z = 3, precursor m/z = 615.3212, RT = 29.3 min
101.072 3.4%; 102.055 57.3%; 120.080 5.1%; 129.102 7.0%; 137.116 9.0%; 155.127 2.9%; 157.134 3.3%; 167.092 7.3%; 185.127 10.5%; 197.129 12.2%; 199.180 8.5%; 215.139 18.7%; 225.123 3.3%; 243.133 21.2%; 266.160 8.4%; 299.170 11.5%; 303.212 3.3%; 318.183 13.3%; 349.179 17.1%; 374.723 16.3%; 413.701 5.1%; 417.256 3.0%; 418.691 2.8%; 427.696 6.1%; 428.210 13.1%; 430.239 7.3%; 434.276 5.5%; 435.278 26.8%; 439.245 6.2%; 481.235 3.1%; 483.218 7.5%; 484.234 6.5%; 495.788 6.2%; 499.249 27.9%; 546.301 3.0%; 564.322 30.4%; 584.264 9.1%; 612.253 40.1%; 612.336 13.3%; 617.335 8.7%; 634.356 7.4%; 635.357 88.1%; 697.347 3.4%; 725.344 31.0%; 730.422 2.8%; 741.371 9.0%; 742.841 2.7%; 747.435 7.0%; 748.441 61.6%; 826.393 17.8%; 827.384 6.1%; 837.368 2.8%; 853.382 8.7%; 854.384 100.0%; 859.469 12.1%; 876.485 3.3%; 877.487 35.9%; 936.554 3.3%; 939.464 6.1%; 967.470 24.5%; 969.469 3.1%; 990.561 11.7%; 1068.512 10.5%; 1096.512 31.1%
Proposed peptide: SNR[Label:13C(6)15N(4)]DELELELAENR[Label:13C(6)15N(4)]K[Label:13C(6)15N(2)]
Certainty: very strong, 99%
Monoisotopic mass: 1842.9430 Da
Precursor mass error: -0.7 ppm
Explained intensity: 73%
From protein: Nuclear mitotic apparatus protein 1 (NUMA1, Q14980)
Residues: 228-242
Neutral mass: 1842.942 Da
Fragment annotation:
101.072 3.4% (?); 102.055 57.3% (Imm-E); 120.080 5.1% (?); 129.102 7.0% (?); 137.116 9.0% (y1-H2O); 155.127 2.9% (y1); 157.134 3.3% (int(LA-CO)); 167.092 7.3% (?); 185.127 10.5% (int(LA)); 197.129 12.2% (?); 199.180 8.5% (?); 215.139 18.7% (int(EL-CO)); 225.123 3.3% (int(EL-H2O)); 243.133 21.2% (int(EL)); 266.160 8.4% (?); 299.170 11.5% (?); 303.212 3.3% (?); 318.183 13.3% (y5 2+); 349.179 17.1% (?); 374.723 16.3% (y6 2+); 413.701 5.1% (?); 417.256 3.0% (?); 418.691 2.8% (b7-H2O 2+); 427.696 6.1% (b7 2+); 428.210 13.1% (int(LAEN)); 430.239 7.3% (y7-H2O 2+); 434.276 5.5% (?); 435.278 26.8% (y3); 439.245 6.2% (y7 2+); 481.235 3.1% (int(AENR[Label:13C(6)15N(4)])); 483.218 7.5% (b4); 484.234 6.5% (b8 2+); 495.788 6.2% (y8 2+); 499.249 27.9% (?); 546.301 3.0% (?); 564.322 30.4% (y4); 584.264 9.1% (?); 612.253 40.1% (?); 612.336 13.3% (?); 617.335 8.7% (?); 634.356 7.4% (?); 635.357 88.1% (y5); 697.347 3.4% (a6); 725.344 31.0% (b6); 730.422 2.8% (?); 741.371 9.0% (?); 742.841 2.7% (?); 747.435 7.0% (?); 748.441 61.6% (y6); 826.393 17.8% (a7); 827.384 6.1% (?); 837.368 2.8% (?); 853.382 8.7% (?); 854.384 100.0% (b7); 859.469 12.1% (y7-H2O); 876.485 3.3% (?); 877.487 35.9% (y7); 936.554 3.3% (?); 939.464 6.1% (?); 967.470 24.5% (b8); 969.469 3.1% (?); 990.561 11.7% (y8); 1068.512 10.5% (a9); 1096.512 31.1% (b9)

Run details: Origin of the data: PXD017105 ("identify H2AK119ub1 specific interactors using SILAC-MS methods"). Species sampled: Homo sapiens. Recorded for this sample: strain: HEK293T; material: nuclear extract pull-down; extract: mononucleosome pull-down, in-gel digest; bait: H2AK119ub1 mononucleosome and unmodified H2A mononucleosome mixed. enzyme=trypsin. Which instrument and fragmentation? Q Exactive and HCD.